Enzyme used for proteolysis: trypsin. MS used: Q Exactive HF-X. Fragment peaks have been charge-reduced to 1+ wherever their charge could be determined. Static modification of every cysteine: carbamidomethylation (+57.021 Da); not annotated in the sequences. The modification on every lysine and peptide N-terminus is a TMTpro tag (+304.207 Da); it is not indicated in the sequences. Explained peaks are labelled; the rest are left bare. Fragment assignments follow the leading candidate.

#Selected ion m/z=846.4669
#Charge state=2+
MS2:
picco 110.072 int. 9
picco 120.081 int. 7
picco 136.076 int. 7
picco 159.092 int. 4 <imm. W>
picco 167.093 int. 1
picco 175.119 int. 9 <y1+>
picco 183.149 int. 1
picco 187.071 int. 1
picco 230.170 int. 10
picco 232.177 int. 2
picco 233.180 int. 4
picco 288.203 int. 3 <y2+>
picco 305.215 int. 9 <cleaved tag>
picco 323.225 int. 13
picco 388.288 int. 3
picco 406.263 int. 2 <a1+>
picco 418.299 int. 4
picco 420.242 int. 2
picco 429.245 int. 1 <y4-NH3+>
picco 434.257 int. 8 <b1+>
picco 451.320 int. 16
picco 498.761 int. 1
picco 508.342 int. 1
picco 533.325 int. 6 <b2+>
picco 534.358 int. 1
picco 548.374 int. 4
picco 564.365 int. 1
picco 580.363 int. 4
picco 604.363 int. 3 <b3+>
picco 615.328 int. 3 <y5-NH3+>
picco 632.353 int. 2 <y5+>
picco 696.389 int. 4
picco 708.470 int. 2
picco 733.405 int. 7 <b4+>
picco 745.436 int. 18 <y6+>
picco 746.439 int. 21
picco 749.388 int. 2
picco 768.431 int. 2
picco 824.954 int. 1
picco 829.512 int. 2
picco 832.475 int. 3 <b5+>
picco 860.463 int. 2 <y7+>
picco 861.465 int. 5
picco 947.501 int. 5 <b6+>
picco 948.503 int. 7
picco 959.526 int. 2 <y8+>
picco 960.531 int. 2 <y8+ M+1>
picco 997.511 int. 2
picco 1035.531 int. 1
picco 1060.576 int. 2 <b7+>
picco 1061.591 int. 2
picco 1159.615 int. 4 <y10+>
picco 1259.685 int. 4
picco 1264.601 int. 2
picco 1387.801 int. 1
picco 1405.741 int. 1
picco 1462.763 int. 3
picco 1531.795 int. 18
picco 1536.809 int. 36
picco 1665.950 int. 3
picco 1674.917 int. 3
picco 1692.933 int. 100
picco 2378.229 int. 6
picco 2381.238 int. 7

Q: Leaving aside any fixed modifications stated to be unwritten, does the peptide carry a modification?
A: Yes, this peptide has deamidation on N6.

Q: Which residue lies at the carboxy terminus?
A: That is arginine (R).

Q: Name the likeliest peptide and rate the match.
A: EVAEVN(+0.98)LWGTIR
How sure: very strong

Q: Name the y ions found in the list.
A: y1, y2, y5, y6, y7, y8 and y10.

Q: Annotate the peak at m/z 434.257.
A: m/z 434.257, ion b1+, the first residue (E), charge 1+.

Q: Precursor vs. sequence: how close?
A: Expected m/z 846.4680; deviation -1.3 ppm.

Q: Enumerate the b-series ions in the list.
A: b1, b2, b3, b4, b5, b6 and b7.